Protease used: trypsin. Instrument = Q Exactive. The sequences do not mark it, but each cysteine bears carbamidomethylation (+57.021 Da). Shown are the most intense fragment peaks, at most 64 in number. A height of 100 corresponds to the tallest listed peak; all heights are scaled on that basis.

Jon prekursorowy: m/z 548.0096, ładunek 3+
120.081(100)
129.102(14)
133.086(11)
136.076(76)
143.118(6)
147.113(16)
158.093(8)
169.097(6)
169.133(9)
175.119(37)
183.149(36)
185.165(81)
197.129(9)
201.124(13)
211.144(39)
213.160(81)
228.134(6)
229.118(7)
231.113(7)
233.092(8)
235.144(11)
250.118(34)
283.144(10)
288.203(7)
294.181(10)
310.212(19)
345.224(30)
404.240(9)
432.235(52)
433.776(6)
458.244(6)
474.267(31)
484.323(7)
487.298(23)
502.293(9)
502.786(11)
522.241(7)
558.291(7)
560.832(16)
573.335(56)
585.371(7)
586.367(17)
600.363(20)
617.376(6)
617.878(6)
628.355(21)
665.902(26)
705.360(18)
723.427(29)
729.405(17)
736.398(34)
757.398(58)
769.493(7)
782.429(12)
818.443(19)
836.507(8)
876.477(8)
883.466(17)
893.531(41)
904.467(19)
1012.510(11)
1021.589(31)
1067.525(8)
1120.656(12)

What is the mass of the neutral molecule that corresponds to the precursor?
It comes to 1641.007 Da, via (m/z − 1.00728) × 3.

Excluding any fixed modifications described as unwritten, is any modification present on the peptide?
None.

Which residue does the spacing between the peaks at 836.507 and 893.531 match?
A gap of 57.024 fits glycine (G), residue mass 57.021.

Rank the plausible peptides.
LVVPLVQGLHVAQLR [0.99]

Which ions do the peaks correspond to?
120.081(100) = n/a
129.102(14) = n/a
133.086(11) = n/a
136.076(76) = n/a
143.118(6) = n/a
147.113(16) = n/a
158.093(8) = y(1)-NH3
169.097(6) = n/a
169.133(9) = n/a
175.119(37) = y(1)
183.149(36) = n/a
185.165(81) = a(2)
197.129(9) = n/a
201.124(13) = n/a
211.144(39) = n/a
213.160(81) = b(2)
228.134(6) = n/a
229.118(7) = n/a
231.113(7) = n/a
233.092(8) = n/a
235.144(11) = n/a
250.118(34) = n/a
283.144(10) = n/a
288.203(7) = y(2)
294.181(10) = n/a
310.212(19) = internal VPL
345.224(30) = n/a
404.240(9) = n/a
432.235(52) = n/a
433.776(6) = n/a
458.244(6) = n/a
474.267(31) = n/a
484.323(7) = n/a
487.298(23) = y(4)
502.293(9) = n/a
502.786(11) = y(9)-NH3++
522.241(7) = n/a
558.291(7) = n/a
560.832(16) = y(10)++
573.335(56) = n/a
585.371(7) = n/a
586.367(17) = y(5)
600.363(20) = n/a
617.376(6) = y(11)++
617.878(6) = y(11)++ iso1
628.355(21) = n/a
665.902(26) = y(12)++
705.360(18) = n/a
723.427(29) = y(6)
729.405(17) = n/a
736.398(34) = n/a
757.398(58) = n/a
769.493(7) = n/a
782.429(12) = n/a
818.443(19) = n/a
836.507(8) = y(7)
876.477(8) = n/a
883.466(17) = n/a
893.531(41) = y(8)
904.467(19) = n/a
1012.510(11) = n/a
1021.589(31) = y(9)
1067.525(8) = n/a
1120.656(12) = y(10)

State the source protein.
Extended synaptotagmin-1 (esyt1b, A0A8C4HT70), residues 299 to 313.

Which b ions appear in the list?
b2.

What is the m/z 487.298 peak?
The ion observed at m/z 487.298 is y(4). It represents the last 4 residues (AQLR), charge 1+.